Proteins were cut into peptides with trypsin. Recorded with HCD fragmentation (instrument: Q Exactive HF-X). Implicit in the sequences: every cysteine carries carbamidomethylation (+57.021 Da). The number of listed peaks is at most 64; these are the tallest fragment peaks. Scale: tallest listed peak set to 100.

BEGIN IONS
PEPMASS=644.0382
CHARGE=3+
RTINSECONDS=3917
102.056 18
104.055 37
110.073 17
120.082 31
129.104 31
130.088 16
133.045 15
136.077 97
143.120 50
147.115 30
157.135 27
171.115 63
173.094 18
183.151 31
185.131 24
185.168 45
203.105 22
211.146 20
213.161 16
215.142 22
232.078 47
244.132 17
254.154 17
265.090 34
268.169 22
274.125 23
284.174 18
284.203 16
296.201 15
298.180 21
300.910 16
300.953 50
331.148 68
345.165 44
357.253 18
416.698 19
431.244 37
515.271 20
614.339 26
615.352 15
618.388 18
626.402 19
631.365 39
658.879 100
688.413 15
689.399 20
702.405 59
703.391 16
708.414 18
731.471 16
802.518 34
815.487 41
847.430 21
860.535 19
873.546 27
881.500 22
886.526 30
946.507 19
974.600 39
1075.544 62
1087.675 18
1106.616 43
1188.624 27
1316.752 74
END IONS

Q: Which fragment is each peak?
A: 147.115: y1 +K; 284.174: y2 +H; 431.244: y3 +F; 631.365: y5 +TV; 702.405: y6 +A; 815.487: y7 +L; 886.526: y8 +A; 1106.616: y10 +GY; 1316.752: y12 +PL; 658.879: y12^2; 708.414: y13^2 +V; 171.115: b2 +VA; 284.203: b3 +I; 515.271: b5 +CA; 614.339: b6 +V; 881.500: b9 +PLG; 129.104: y1-H2O; 130.088: y1-NH3; 143.120: a2; 157.135: internal AI-CO; 173.094: internal AT; 183.151: internal PL-CO; 185.131: internal AI; 211.146: internal PL; 232.078: internal CA; 268.169: internal AVP; 274.125: internal IC; 331.148: internal CAV; 345.165: internal AIC; 110.073: Imm-H; 120.082: Imm-F; 133.045: Imm-C(cam); 136.077: Imm-Y

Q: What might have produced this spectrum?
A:
1. VAICAVPLGYALATVFHK [high]

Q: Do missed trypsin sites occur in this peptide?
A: Missed cleavages: none.

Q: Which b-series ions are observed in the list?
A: b2, b3, b5, b6 and b9.

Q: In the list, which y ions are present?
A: y1, y2, y3, y5, y6, y7, y8, y10, y12 and y13.